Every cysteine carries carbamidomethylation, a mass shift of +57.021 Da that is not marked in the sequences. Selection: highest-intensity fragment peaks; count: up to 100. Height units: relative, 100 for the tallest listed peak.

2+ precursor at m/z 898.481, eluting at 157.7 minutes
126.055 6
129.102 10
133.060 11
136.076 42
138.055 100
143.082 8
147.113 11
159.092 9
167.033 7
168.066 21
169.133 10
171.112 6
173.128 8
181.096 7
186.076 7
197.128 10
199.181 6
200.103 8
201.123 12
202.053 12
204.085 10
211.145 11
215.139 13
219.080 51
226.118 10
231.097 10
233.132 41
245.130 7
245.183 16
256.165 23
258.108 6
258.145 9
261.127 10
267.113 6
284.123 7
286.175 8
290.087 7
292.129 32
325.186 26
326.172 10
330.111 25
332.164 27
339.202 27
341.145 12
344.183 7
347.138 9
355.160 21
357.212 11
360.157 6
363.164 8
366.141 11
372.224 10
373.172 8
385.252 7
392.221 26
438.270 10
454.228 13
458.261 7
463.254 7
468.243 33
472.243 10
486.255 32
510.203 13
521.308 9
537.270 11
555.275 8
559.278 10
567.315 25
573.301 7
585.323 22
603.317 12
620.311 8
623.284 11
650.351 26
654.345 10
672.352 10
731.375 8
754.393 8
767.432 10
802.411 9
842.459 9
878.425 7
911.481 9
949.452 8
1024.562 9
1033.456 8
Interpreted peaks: 245.183 -> y2 +IL; 392.221 -> y3 +M(+15.99); 463.254 -> y4 +A; 143.082 -> b2 +AA; 256.165 -> b3 +L; 357.212 -> b4 +T; 486.255 -> b5 +E; 585.323 -> b6 +V; 672.352 -> b7 +S; 842.459 -> b9 +LG; 339.202 -> b4-H2O; 468.243 -> b5-H2O; 567.315 -> b6-H2O; 654.345 -> b7-H2O; 767.432 -> b8-H2O; 911.481 -> b10-H2O; 1024.562 -> b11-H2O; 458.261 -> a5; 258.145 -> internal-SLG; 286.175 -> internal-ALT; 326.172 -> internal-LTE-H2O; 332.164 -> internal-AM(+15.99)I; 344.183 -> internal-LTE; 347.138 -> internal-QAM(+15.99); 363.164 -> internal-YQA; 510.203 -> internal-YQAM(+15.99); 136.076 -> imm Y
Leading candidate: AALTEVSLGSIYQAM(+15.99)IL
Confidence: 99%
Monoisotopic mass: 1794.9437 Da; Intensity explained: 35%; Residues the ladder does not order: L8-G9, S10-Q13

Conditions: Proteolysis: trypsin. Spectra from Q Exactive Plus.